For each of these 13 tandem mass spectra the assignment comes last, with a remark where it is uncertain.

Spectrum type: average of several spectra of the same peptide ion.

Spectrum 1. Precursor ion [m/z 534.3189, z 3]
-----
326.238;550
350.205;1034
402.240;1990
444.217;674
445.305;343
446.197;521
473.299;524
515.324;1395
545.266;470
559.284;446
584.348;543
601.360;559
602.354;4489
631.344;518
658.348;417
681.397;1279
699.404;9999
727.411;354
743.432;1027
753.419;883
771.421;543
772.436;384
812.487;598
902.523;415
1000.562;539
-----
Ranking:
  LLVFQSTLPSLGIGR (high)
Peak labels:
699.404 y7
602.354 y6
402.240 y4
515.324 y5
681.397 y7-H2O
350.205 y7++
812.487 y8
601.360 b5
326.238 b3
771.421 b7-H2O
1000.562 y10
473.299 b4
902.523 b8
772.436 b7-H2O isotope
445.305 a4

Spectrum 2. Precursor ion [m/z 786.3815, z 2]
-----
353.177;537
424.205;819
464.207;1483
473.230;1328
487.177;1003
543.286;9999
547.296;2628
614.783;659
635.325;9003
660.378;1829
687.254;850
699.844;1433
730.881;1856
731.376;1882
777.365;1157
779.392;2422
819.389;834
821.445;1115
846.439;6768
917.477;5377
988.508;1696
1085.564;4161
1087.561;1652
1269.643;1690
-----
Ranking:
  (+42.01)-MEPSPAAGELGAMLR (high)
Peak labels:
543.286 y11++
635.325 y13++
846.439 y8
917.477 y9
1085.564 y11
547.296 y5
660.378 y6
988.508 y10
1269.643 y13
699.844 y14++
777.365 parent-H2O++
487.177 b4
353.177 int(PSPA)

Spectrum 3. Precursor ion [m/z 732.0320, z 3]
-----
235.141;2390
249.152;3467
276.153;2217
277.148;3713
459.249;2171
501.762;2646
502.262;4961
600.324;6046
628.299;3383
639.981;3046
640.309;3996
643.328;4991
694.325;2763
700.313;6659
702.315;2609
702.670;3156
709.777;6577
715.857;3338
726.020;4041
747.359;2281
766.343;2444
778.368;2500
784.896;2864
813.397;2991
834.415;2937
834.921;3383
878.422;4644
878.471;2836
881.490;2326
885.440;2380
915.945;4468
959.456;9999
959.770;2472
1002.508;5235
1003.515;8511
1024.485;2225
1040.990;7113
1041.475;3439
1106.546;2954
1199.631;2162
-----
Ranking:
  LYSYTHLIN(+0.98)GFALHAESEK (high)
Peak labels:
959.456 y17++
1040.990 y18++
700.313 y6
878.422 b7
915.945 y16++
726.020 parent-H2O+++
640.309 y17+++ isotope
277.148 b2
249.152 a2
1041.475 y18++ isotope
628.299 b5
834.921 y15++ isotope
639.981 y17+++
813.397 y7
1106.546 b9
834.415 y15++
694.325 y18+++
747.359 b6-H2O
1024.485 b18++
276.153 y2

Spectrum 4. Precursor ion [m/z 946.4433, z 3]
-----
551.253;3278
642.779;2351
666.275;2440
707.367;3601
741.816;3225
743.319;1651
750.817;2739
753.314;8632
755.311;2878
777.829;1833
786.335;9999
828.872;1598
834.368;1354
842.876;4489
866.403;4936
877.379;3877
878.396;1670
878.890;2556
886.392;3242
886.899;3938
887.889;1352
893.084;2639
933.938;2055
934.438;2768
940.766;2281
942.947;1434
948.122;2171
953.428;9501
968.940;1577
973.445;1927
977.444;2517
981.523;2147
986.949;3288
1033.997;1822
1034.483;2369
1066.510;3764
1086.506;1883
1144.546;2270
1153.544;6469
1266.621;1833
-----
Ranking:
  MMVSSPHSENALSEAISLSLSDWSMK (fairly high)
Peak labels:
786.335 b15++
953.428 y8
753.314 y6
1153.544 y10
866.403 y7
842.876 b16++
886.899 b17++ isotope
877.379 b17-H2O++
1066.510 y9
551.253 y4
886.392 b17++
741.816 b14-H2O++
750.817 b14++
977.444 b19-H2O++
1034.483 y19++
642.779 b12++
1086.506 b21++
777.829 b15-NH3++
1266.621 y11
834.368 b16-NH3++

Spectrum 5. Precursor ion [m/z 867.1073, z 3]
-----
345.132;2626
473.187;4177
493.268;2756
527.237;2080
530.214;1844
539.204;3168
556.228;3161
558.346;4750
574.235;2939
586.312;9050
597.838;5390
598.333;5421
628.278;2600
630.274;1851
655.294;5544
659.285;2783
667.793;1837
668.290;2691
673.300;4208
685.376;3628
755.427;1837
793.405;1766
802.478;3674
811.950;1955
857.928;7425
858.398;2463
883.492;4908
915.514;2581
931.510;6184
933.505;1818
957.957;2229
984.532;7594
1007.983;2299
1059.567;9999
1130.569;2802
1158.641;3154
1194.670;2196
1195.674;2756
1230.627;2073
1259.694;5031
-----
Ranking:
  PFLDIVC(+57.02)SDETGAPITGAALSSLHK (fairly high)
Peak labels:
586.312 b5
984.532 y10
598.333 y12++ isotope
597.838 y12++
883.492 y9
685.376 b6
1195.674 y12 isotope
957.957 y19++
1194.670 y12
755.427 y7

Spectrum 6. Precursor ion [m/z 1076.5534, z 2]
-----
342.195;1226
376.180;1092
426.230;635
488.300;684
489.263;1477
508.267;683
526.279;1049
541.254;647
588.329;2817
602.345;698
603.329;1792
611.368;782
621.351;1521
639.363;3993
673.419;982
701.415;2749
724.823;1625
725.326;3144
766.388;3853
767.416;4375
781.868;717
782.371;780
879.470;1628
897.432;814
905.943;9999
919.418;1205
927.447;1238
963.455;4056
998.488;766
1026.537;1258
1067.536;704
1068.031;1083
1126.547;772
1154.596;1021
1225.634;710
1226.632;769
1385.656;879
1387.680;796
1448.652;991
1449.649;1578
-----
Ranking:
  LLDPSLQC(+57.02)AQFIYDELVK (high)
Peak labels:
905.943 y15++
767.416 b7
963.455 y16++
639.363 b6
766.388 y6
603.329 y5
879.470 y7
621.351 b6-H2O
1026.537 y8
927.447 b8
342.195 b3
1068.031 parent-NH3++
526.279 b5
1154.596 y9
1385.656 y11
897.432 y15-NH3++
611.368 a6
1126.547 b10
1226.632 y10 isotope
998.488 b9
1225.634 y10
1067.536 parent-H2O++
488.300 y4
508.267 b5-H2O
426.230 int(PSLQ)

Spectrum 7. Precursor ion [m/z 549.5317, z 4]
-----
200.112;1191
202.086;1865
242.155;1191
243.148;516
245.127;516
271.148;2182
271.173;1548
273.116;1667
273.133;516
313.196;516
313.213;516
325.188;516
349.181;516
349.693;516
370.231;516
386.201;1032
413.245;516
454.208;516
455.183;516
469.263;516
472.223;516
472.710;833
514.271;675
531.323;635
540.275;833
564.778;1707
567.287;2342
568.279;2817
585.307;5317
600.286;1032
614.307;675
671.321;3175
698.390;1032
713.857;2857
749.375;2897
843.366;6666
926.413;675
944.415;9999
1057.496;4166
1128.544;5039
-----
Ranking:
  NSAIAGAIAGAAVALTGDAGGHSDK (high)
Peak labels:
944.415 y10
843.366 y9
585.307 b7
1128.544 y12
1057.496 y11
671.321 y7
749.375 y17++
713.857 y16++
568.279 b7-NH3
567.287 b7-H2O
271.148 int(AGAA)
202.086 b2
564.778 y12++
273.116 b3
242.155 int(IAG)
386.201 b4
600.286 y6
698.390 b8
472.710 y10++
514.271 b6
614.307 y13++
926.413 y10-H2O
245.127 a3
313.196 int(AIAG)
349.181 y3

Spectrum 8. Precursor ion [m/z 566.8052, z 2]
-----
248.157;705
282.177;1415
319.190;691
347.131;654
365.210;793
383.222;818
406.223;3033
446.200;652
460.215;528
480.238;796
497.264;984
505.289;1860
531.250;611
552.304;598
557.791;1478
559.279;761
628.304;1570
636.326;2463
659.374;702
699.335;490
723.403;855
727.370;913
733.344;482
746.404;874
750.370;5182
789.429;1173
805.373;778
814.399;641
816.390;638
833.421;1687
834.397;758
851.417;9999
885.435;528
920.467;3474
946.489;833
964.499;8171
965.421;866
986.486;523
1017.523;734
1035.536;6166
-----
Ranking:
  PALTNMVSATK (high)
Peak labels:
851.417 y8
964.499 y9
1035.536 y10
750.370 y7
406.223 y4
636.326 y6
505.289 y5
628.304 b6
557.791 parent-H2O++
282.177 b3
497.264 b5
727.370 b7
946.489 y9-H2O
383.222 b4
480.238 b5-NH3
365.210 b4-H2O
1017.523 y10-H2O
248.157 y2
319.190 y3
347.131 int(TNM)
446.200 int(TNMV)
814.399 b8
460.215 int(LTNM)
885.435 b9
986.486 b10
733.344 y7-NH3

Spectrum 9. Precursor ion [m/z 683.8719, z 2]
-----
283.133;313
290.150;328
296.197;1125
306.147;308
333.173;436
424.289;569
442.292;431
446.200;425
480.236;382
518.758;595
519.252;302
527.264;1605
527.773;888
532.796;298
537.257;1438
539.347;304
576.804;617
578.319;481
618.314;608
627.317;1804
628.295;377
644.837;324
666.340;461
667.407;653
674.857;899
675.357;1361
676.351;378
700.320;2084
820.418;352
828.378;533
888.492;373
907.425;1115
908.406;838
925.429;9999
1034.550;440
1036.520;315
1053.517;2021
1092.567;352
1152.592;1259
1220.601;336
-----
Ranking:
  LTVKPQYGFGEK (high)
Peak labels:
925.429 y8
700.320 y6
1053.517 y9
627.317 y11++
527.264 y9++
537.257 y5
675.357 parent-NH3++
1152.592 y10
296.197 b3-H2O
907.425 y8-H2O
674.857 parent-H2O++
527.773 y9++ isotope
908.406 y8-NH3
667.407 b6
576.804 y10++
618.314 y11-H2O++
518.758 y9-NH3++
424.289 b4-H2O
828.378 y7
1034.550 b9
333.173 y3
442.292 b4
446.200 int(PQYG)
480.236 y4
1220.601 b11
539.347 b5
519.252 y5-H2O

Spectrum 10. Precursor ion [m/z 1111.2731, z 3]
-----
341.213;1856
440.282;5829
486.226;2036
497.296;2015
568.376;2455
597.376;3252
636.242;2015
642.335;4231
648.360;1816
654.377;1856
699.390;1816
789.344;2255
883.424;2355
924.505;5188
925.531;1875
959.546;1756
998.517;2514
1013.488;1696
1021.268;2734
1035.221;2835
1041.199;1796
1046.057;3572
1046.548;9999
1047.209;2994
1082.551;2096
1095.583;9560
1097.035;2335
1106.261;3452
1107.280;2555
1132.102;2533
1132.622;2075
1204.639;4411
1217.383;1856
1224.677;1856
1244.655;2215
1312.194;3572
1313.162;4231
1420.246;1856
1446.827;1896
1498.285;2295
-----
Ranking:
  LVQVGVNDVFAVPGDFNLTLLDHLIAEPGLR (low)
Peak labels:
1095.583 y20++
440.282 b4
924.505 b9
1204.639 y22++
642.335 y6
1046.057 y19++
497.296 b5
341.213 b3

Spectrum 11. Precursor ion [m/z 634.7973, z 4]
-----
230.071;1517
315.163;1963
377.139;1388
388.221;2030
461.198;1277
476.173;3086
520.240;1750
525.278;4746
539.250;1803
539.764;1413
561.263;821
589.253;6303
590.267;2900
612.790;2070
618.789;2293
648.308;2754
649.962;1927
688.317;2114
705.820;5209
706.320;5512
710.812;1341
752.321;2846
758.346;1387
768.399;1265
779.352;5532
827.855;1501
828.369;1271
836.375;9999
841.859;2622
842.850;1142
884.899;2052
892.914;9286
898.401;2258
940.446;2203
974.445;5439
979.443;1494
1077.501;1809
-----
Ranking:
  M(+15.99)VN(+0.98)NIYLNFDAFHGDKDHGGVR (low)
  M(+15.99)VNN(+0.98)IYLNFDAFHGDKDHGGVR (low)
Peak labels under the best match:
836.375 y15++
892.914 y16++
589.253 b5
779.352 y14++
706.320 y13++ isotope
974.445 y17++
705.820 y13++
525.278 y5
476.173 b4
590.267 b5 isotope
752.321 b6
648.308 y12++
618.789 parent-CH4SO++++
940.446 y9
688.317 b6-CH4SO
612.790 y11++
388.221 y4
649.962 y17+++
1077.501 y10
539.250 y10++
230.071 int(N(+0.98)N)
827.855 y15-NH3++
979.443 b8
377.139 int(NFD)
828.369 y15-NH3++ isotope
768.399 y7
561.263 a5

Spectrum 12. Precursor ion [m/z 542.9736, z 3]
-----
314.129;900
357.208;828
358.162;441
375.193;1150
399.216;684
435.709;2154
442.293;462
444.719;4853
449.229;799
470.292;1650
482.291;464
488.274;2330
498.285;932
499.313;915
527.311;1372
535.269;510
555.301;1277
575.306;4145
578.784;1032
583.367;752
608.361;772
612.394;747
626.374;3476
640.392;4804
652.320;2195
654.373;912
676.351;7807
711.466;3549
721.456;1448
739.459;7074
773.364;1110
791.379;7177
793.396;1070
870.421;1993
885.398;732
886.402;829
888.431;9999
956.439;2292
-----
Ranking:
  LKDILGVPDTSLEAR (high)
Peak labels:
888.431 y8
676.351 y6
791.379 y7
739.459 b7
444.719 y8++
640.392 b6
575.306 y5
711.466 a7
488.274 y4
435.709 y8-H2O++
870.421 y8-H2O
470.292 b4
721.456 b7-H2O
375.193 y3
773.364 y7-H2O
314.129 int(PDT)
357.208 b3
583.367 b5
612.394 a6
399.216 int(DILG)
442.293 a4
358.162 y3-NH3

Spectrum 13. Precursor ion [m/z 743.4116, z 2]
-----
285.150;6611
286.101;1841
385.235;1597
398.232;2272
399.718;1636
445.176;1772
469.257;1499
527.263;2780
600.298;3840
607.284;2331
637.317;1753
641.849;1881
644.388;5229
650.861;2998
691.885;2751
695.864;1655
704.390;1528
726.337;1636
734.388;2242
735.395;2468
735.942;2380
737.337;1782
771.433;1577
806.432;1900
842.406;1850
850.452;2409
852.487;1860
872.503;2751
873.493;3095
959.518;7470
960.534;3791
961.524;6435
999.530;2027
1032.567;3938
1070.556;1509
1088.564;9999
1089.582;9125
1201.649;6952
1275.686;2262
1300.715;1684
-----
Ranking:
  NAVLESEVLAEIAK (fairly high)
Peak labels:
1088.564 y10
1089.582 y10 isotope
959.518 y9
1201.649 y11
285.150 b3
644.388 y6
960.534 y9 isotope
650.861 y12++
872.503 y8
398.232 b4
734.388 parent-H2O++
641.849 y12-H2O++
842.406 b8
1300.715 y12
1070.556 y10-H2O

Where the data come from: The sample derives from Zea mays. MS2 fragmentation method: CID.